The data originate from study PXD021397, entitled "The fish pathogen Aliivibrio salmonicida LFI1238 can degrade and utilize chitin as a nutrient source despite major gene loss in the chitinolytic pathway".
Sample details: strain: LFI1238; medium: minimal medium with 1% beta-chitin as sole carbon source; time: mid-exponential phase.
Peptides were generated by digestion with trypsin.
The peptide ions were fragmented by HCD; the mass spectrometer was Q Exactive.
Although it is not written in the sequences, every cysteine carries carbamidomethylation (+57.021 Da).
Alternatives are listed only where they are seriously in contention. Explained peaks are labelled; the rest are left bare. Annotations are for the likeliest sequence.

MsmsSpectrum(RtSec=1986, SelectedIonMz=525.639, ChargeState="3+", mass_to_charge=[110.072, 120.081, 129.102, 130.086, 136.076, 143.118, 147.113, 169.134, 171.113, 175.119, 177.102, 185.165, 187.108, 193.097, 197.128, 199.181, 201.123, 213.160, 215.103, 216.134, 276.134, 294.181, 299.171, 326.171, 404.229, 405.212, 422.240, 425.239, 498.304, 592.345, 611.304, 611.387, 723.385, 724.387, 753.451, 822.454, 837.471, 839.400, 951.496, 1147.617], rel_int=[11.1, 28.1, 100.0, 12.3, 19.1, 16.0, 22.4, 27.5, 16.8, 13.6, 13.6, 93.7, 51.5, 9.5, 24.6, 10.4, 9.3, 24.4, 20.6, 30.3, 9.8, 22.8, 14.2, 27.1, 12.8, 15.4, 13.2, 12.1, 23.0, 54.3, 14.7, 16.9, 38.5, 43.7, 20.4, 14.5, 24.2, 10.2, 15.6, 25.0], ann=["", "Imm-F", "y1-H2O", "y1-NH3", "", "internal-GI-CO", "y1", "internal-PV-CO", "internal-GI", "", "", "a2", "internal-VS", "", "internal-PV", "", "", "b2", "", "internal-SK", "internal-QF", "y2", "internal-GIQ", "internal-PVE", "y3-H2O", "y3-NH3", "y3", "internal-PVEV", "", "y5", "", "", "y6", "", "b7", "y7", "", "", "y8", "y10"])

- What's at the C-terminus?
  Lysine (K)

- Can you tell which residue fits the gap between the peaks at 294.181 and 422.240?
  The interval measures 128.059 and matches glutamine (Q), residue mass 128.059.

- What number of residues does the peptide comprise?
  A total of 14 residues.

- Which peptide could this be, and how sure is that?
  LVSKPVEVMGIQFK 0.99